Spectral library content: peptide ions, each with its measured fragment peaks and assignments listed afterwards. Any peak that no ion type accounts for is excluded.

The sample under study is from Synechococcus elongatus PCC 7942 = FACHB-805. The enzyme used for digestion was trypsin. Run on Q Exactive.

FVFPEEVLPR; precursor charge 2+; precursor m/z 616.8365
120.081 = 100 imm. F
219.149 = 74 a2
839.461 = 60 y7
247.144 = 39 b2
420.234 = 25 y7++
742.408 = 24 y6
613.366 = 23 y5
986.529 = 22 y8
227.102 = 14 int(PE)
272.171 = 12 y2
484.324 = 10 y4
356.145 = 10 int(PEE)
199.108 = 10 int(PE-CO)
255.145 = 9 y2-NH3
455.212 = 8 int(PEEV)
385.256 = 6 y3
217.133 = 5 int(FP-CO)
175.119 = 4 y1
201.123 = 4 int(EV-CO)
229.119 = 4 int(EV)
245.128 = 4 int(FP)
411.229 = 2 y7-H2O++
568.299 = 2 int(PEEVL)
368.229 = 2 y3-NH3
724.397 = 2 y6-H2O
493.769 = 2 y8++
259.093 = 1 int(EE)
158.092 = 1 y1-NH3
How sure: 0.99